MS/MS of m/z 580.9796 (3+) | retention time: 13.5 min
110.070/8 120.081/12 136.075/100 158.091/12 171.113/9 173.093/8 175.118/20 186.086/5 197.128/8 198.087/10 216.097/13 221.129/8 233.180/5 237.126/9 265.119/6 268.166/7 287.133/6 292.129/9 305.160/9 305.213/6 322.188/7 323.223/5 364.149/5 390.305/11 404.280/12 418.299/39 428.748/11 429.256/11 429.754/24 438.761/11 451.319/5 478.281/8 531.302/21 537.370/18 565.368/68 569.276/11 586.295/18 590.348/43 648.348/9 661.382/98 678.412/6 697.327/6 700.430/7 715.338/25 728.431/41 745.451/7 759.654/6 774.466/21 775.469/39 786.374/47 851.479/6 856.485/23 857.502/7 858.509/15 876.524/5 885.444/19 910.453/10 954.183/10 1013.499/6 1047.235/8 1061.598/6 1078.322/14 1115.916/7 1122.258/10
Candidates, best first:
#1 (tmtpro)-LFYQVAEYTFR (99%)
Mods: a TMTpro tag on the N-terminus | Molecular formula: C78[13C]7H122N16[15N]2O21 | Monoisotopic mass: 1739.9207 Da | Source protein: N-acylglucosamine 2-epimerase (RENBP, P51606) | Species: Homo sapiens | Neutral mass: 1739.917 Da
Matched peaks:
m/z 120.081: immonium F
m/z 136.075: immonium Y
m/z 158.091: y_1-NH3
m/z 171.113: internal-VA
m/z 175.118: y_1
m/z 265.119: internal-YT
m/z 292.129: internal-YQ
m/z 305.160: y_2-NH3
m/z 305.213: tag ion
m/z 322.188: y_2
m/z 364.149: internal-AEY
m/z 390.305: a_1
m/z 418.299: b_1
m/z 537.370: a_2
m/z 565.368: b_2
m/z 569.276: y_4-NH3
m/z 586.295: y_4
m/z 697.327: y_5-H2O
m/z 700.430: a_3
m/z 715.338: y_5
m/z 728.431: b_3
m/z 786.374: y_6
m/z 856.485: b_4
m/z 885.444: y_7
m/z 1013.499: y_8

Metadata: Sample source (organism): Homo sapiens. Experimental condition: run type: fraction series; material: spinal cord tissue; extract: high-pH reversed-phase peptide fraction; fraction: 23. Protein digestion was performed with trypsin. Acquisition details: instrument Orbitrap Astral, fragmentation HCD.